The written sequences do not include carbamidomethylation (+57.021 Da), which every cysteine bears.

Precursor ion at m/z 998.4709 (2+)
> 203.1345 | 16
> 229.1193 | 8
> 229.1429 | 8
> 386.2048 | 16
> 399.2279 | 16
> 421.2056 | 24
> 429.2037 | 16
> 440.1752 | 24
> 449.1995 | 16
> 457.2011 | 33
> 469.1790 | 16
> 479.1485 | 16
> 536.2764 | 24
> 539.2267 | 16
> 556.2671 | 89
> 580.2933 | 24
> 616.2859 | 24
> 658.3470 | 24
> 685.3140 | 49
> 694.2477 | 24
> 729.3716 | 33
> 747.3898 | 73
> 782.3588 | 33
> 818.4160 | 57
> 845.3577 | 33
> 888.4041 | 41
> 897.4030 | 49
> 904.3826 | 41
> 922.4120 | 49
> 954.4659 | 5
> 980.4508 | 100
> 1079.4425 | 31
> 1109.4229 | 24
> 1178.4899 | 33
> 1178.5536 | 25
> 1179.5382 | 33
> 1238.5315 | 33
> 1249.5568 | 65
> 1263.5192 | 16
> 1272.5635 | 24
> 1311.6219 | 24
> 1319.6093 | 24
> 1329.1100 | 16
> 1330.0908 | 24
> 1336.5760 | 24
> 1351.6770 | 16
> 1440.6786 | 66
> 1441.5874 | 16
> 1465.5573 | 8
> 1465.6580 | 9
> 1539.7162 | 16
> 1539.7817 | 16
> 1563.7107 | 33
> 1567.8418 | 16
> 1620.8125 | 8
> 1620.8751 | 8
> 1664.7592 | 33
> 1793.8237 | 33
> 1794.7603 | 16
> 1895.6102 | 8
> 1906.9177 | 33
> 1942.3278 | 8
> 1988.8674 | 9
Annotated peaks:
747.3898 y7
818.4160 y8 +A
1311.6219 y12
1440.6786 y13 +E
1539.7162 y14 +V
457.2011 b5
556.2671 b6 +V
685.3140 b7 +E
845.3577 b8 +C
1079.4425 b10 +SF
1249.5568 b12 +VA
1336.5760 b13 +S
1563.7107 b15 +QV
1664.7592 b16 +T
1793.8237 b17 +E
1906.9177 b18 +L
729.3716 y7-18
1620.8125 y15-18
440.1752 b5-17
229.1193 int(VE)
386.2048 int(VASQ)
Potential peptides: {"GDANVVECSFVASQVTELA": "high"}
Modifications: only the fixed ones; Chemical formula: C84H134N22O32S; Cleavages seen: 12 of 18; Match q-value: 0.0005; Cleavage: one end was not made by the enzyme; Residues whose order the peaks leave open: G1-V5, S9-F10, Q14-V15

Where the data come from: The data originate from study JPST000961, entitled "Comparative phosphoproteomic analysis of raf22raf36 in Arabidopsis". Species: Arabidopsis thaliana. The protein sample was treated with trypsin for digestion. MS used: TripleTOF 5600.